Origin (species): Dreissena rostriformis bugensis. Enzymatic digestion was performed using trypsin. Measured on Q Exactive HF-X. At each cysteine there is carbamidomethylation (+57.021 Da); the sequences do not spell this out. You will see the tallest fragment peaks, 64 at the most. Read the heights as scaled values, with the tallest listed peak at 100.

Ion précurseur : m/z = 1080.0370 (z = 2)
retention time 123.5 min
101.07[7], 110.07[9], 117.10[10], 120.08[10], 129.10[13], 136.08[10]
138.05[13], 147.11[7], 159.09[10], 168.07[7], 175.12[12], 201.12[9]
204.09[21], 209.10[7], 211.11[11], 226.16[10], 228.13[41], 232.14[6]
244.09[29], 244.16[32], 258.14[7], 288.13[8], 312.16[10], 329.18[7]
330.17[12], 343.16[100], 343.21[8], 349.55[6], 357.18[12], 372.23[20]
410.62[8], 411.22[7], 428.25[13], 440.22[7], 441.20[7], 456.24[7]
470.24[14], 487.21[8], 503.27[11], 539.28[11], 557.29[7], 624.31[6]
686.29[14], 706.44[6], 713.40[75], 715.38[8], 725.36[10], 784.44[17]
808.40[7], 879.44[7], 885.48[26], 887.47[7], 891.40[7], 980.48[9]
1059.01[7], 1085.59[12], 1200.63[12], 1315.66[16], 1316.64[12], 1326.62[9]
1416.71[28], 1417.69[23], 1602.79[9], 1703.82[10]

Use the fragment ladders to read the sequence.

The 2+ precursor at m/z 1080.0370 corresponds to a neutral mass of 2158.059 Da.

Series: y; read from: C-terminus; start: water plus a proton (19.018):
y1 147.11: +128.09 = K
y2 244.16: +97.05 = P
y ion 372.23: +128.07 = a gap that fits Q, or A + G (order open)
y ion 503.27: +131.04 = M
y ion 713.40: +210.13 = a gap that fits L/I + P (order open)
y ion 784.44: +71.04 = A
y ion 885.48: +101.04 = T
y ion 1085.59: +200.11 = a gap that fits L/I + S, or T + V (order open)
y ion 1200.63: +115.04 = D
y ion 1315.66: +115.03 = D
y ion 1416.71: +101.05 = T
y ion 1602.79: +186.08 = W
y ion 1703.82: +101.03 = T
MH+ - last y ion: 455.25 = residues not identified by this step

b series | from N-terminus | start H+ (1.007):
b2 228.13: +227.12 = a gap that fits A + R, or L/I + N, or Q + V (order open)
b3 343.16: +115.03 = D
b4 456.24: +113.08 = L/I
b5 557.29: +101.05 = T

Sequence with mass gaps: [gap 227.12]DLTWTDD[gap 200.11]TA[gap 210.13]M[gap 128.07]PK. Mass does not tell L from I, so L stands for either.

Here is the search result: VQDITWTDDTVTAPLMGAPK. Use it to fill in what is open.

VQ accounts for the 227.12 gap (calc. 227.127).
TV accounts for the 200.11 gap (calc. 200.116).
PL accounts for the 210.13 gap (calc. 210.137).
GA accounts for the 128.07 gap (calc. 128.059).
Total: 2158.062 Da calculated, 2158.059 Da from the precursor.

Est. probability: 99%
Peak identities: b3 343.16 | y7 713.40 | b2 228.13 | y2 244.16 | int QD 244.09 | y14 1416.71 | y9 885.48 | y4 372.23 | y8 784.44 | y13 1315.66 | int PLMGA 470.24 | y1-H2O 129.10 | a4 428.25 | y12 1200.63 | int QDI 357.18 | int DIT 330.17 | y11 1085.59 | b2-NH3 211.11 | b5-H2O 539.28 | y5 503.27 | b6-H2O 725.36 | int DIT-H2O 312.16 | y16 1703.82 | y2-H2O 226.16 | immonium W 159.09 | int TV 201.12 | y15 1602.79 | int TW 288.13 | immonium Q 101.07 | b5 557.29 | b4 456.24 | y1 147.11